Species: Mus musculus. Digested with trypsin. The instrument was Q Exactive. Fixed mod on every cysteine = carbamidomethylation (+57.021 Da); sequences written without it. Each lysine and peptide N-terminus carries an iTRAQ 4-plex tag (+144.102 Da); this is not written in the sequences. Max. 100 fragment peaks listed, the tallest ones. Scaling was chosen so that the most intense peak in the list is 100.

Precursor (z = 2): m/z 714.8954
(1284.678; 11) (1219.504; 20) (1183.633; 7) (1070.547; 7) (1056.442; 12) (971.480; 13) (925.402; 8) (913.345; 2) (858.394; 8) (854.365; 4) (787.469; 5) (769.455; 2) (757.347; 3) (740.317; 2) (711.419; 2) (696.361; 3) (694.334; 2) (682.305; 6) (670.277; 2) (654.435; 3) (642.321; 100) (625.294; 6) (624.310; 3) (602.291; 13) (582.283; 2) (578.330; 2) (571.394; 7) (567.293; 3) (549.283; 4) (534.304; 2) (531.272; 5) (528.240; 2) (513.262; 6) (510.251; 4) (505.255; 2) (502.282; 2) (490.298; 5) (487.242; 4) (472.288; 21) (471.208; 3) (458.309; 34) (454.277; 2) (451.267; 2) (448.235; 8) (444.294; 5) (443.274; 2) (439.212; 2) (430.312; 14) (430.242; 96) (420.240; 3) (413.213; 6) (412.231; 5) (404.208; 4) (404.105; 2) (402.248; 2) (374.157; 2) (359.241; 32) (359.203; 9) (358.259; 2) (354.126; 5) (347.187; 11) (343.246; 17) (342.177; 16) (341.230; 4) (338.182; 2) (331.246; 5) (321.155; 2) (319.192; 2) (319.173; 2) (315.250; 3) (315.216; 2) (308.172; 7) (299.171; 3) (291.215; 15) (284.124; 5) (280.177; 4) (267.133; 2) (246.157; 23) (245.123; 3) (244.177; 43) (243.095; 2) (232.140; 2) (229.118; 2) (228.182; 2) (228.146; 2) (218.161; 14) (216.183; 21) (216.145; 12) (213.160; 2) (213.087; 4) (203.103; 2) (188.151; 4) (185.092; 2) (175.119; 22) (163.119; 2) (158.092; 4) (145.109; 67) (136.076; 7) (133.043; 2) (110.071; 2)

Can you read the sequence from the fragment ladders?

The precursor appears at m/z 714.8954 with charge 2+; its neutral mass is 1427.776 Da.

Reading from the C-terminal end, the y series starts at water plus a proton (19.018):
y1 175.119: +156.101 = R
y3 359.203: +184.084 = a gap, perhaps P + S
y4 430.242: +71.039 = A
y6 642.321: +212.079 = a gap, perhaps D + P
y7 757.347: +115.026 = D
y8 858.394: +101.047 = T
y9 971.480: +113.086 = L/I
y10 1070.547: +99.067 = V
y11 1183.633: +113.086 = L/I
Remaining mass between the last y ion and MH+: 245.15 = T with the terminal +144.10

b series | from N-terminus | start H+ (1.007):
b1 246.157: +245.150 = T with the terminal +144.10
b2 359.241: +113.084 = L/I
b3 458.309: +99.068 = V
b4 571.394: +113.085 = L/I
b6 787.469: +216.075 = a gap, perhaps D + T, or E + S

The steps fix TLVLTD[212.079]A[184.084]R, where a mass stands for residues that they leave open. L is written for L/I.

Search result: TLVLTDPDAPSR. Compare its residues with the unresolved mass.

Gap 212.079 -> PD (212.080)
Gap 184.084 -> PS (184.085)
The whole peptide comes to 1427.774 Da, against 1427.776 measured.

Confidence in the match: 99%
Fragment annotation: 175.119 = y1; 359.203 = y3; 430.242 = y4; 642.321 = y6; 757.347 = y7; 858.394 = y8; 971.480 = y9; 1070.547 = y10; 1183.633 = y11; 246.157 = b1; 359.241 = b2; 458.309 = b3; 571.394 = b4; 787.469 = b6; 158.092 = y1-NH3; 245.123 = y2-NH3; 342.177 = y3-NH3; 412.231 = y4-H2O; 413.213 = y4-NH3; 528.240 = y5-NH3; 624.310 = y6-H2O; 625.294 = y6-NH3; 740.317 = y7-NH3; 341.230 = b2-H2O; 654.435 = b5-H2O; 769.455 = b6-H2O; 218.161 = a1; 331.246 = a2; 430.312 = a3; 185.092 = int(PS); 213.087 = int(DP); 213.160 = int(LV); 284.124 = int(PDA); 145.109 = cleaved tag